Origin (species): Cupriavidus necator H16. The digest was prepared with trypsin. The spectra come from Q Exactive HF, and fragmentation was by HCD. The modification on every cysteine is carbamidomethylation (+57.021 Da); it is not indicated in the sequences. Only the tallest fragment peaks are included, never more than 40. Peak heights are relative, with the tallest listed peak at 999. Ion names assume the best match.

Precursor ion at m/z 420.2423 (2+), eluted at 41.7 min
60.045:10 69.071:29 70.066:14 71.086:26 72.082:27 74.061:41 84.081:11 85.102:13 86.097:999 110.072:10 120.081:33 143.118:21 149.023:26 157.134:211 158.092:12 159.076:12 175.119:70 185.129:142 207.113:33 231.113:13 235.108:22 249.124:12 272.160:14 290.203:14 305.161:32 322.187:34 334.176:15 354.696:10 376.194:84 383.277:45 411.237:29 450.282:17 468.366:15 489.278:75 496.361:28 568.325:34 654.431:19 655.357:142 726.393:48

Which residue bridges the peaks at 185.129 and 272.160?
A residue mass of 87.032, that of serine (S), matches the observed gap of 87.031.

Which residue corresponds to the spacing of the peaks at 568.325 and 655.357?
The two peaks differ by 87.032; this matches serine (S), residue mass 87.032.

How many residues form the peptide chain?
7 amino acid residues.

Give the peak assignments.
y1 at 175.119; y2 at 322.187; y4 at 568.325; y5 at 655.357; y6 at 726.393; b2 at 185.129; b3 at 272.160; y1-NH3 at 158.092; y2-NH3 at 305.161; y6-H2O²⁺ at 354.696; a2 at 157.134; precursor-H2O²⁺ at 411.237; AS internal at 159.076; SF-CO internal at 207.113; SF internal at 235.108; SFV internal at 334.176; immonium S at 60.045; immonium V at 72.082; immonium L/I at 86.097; immonium F at 120.081

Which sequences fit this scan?
1. IASFVFR: 0.99
Likely co-fragmented peptide: RILITGLLSNR (3+, m/z 419.27): y3 at 376.194; b3 at 383.277; y4 at 489.278; b4 at 496.361; b6 at 654.431